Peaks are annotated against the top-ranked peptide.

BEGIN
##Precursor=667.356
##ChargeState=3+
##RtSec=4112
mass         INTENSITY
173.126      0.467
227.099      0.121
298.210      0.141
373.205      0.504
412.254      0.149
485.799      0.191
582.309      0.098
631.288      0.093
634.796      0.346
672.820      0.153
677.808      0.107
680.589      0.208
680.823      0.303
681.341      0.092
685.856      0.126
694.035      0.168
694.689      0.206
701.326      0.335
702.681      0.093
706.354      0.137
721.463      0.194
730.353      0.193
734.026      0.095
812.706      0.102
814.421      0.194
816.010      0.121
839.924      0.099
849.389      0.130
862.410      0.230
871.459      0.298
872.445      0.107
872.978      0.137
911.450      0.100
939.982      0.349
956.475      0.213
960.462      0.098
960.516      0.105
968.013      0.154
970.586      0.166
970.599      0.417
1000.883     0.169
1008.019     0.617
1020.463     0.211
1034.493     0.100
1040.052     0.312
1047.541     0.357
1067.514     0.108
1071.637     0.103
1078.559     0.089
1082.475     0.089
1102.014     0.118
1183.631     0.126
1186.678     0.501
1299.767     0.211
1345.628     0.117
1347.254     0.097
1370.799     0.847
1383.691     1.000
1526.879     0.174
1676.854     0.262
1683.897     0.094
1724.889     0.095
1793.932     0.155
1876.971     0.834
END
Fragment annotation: {"y3²⁺ +VVK": 173.13, "y10": 970.60, "y10²⁺": 485.80, "y11 +T": 1071.64, "y12 +D": 1186.68, "y13 +I": 1299.77, "y14 +A": 1370.80, "y16 +GV": 1526.88, "b7": 701.33, "b8 +I": 814.42}
Proposed peptides:
1. DINMGVAIDTPSGLTVAVVK | probable, 90%
Modifications: none | Formula: C87H150N22O29S | Calculated mass: 1999.0660 Da | Bonds covered: 7 of 19 | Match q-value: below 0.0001 | Observed mass: 1999.046 Da | Order not shown by the fragments: D1-M4, G5-V6, P11-A17, V18-K20

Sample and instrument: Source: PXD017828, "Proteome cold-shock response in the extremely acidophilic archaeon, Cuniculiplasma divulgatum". The material is from Cuniculiplasma divulgatum. Proteolysis: trypsin.